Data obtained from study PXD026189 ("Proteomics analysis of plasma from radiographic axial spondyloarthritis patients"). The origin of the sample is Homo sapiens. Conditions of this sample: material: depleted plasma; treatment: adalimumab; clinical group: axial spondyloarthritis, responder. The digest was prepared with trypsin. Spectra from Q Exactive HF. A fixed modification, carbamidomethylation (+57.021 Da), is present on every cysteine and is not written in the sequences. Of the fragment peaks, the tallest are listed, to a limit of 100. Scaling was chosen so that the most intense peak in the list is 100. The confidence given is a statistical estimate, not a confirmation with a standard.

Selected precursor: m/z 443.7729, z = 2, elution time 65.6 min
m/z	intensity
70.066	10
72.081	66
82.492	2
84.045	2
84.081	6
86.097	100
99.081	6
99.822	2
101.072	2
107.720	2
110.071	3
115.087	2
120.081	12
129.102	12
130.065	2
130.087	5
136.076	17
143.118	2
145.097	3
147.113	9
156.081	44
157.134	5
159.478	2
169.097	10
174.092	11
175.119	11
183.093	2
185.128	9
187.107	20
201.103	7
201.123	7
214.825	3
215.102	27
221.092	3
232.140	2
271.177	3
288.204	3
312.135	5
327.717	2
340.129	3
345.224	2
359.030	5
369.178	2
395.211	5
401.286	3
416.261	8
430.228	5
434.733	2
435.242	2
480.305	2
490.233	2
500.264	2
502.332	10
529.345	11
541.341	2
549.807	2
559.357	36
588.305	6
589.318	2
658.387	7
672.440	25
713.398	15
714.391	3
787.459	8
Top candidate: VDLGTILR (prob. 99%)
Modified residues: none; Formula: C39H71N11O12; Calculated mass: 885.5284 Da; Matched intensity: 52%; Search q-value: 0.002; From protein: Apolipoprotein B-100 (APOB, P04114); Residues: 1071-1078; Species: Homo sapiens; Observed mass: 885.531 Da; Residues whose order the peaks leave open: none
Explained peaks:
72.081	imm V
86.097	imm L/I
175.119	y1
187.107	a2
215.102	b2
271.177	y2-NH3
288.204	y2
327.717	y6-H2O++
401.286	y3
502.332	y4
541.341	y5-H2O
559.357	y5
672.440	y6
787.459	y7